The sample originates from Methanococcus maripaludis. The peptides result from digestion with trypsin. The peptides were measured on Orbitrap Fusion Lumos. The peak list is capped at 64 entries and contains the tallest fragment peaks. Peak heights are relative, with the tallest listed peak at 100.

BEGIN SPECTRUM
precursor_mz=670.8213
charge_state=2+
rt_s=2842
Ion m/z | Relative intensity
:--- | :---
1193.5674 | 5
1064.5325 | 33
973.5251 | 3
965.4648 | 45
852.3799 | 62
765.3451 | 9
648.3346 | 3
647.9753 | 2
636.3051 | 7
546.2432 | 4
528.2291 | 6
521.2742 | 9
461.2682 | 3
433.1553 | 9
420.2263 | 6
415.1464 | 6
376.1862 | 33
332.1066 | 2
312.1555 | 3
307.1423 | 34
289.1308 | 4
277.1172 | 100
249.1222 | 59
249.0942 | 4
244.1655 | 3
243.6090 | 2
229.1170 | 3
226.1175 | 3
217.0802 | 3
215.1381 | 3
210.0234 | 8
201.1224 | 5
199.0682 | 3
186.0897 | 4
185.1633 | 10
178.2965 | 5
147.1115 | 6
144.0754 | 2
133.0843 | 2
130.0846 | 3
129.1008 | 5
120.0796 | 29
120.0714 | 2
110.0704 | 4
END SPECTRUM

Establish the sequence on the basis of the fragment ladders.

Precursor at m/z 670.8213 and 2+, hence neutral mass 1339.628 Da.

y series read C-terminus first; origin at water plus a proton (19.018):
y1 147.1115: +128.0937 = K
y2 307.1423: +160.0308 = C(+57.02)
y3 420.2263: +113.0840 = L/I
y4 521.2742: +101.0479 = T
y5 636.3051: +115.0309 = D
y6 765.3451: +129.0400 = E
y7 852.3799: +87.0348 = S
y8 965.4648: +113.0849 = L/I
y9 1064.5325: +99.0677 = V
y10 1193.5674: +129.0349 = E
Step from the final y ion to the whole peptide (MH+): 147.07 = F

Stepping through the b ions from the N-terminus, beginning from a proton (1.007):
b2 277.1172: +276.1099 = maybe E + F; order not shown
b3 376.1862: +99.0690 = V

Matched peptide: FEVISEDTIC[+57.0215]K. Calculated mass: 1339.633 Da. These steps cannot tell L from I.

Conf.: very strong
Matched peaks: 147.1115 [y1] | 307.1423 [y2] | 420.2263 [y3] | 521.2742 [y4] | 636.3051 [y5] | 765.3451 [y6] | 852.3799 [y7] | 965.4648 [y8] | 1064.5325 [y9] | 1193.5674 [y10] | 277.1172 [b2] | 376.1862 [b3] | 129.1008 [y1-H2O] | 130.0846 [y1-NH3] | 289.1308 [y2-H2O] | 249.1222 [a2] | 201.1224 [internal IS] | 215.1381 [internal TI] | 217.0802 [internal SE] | 229.1170 [internal EV] | 332.1066 [internal SED] | 433.1553 [internal SEDT] | 120.0796 [Imm-F]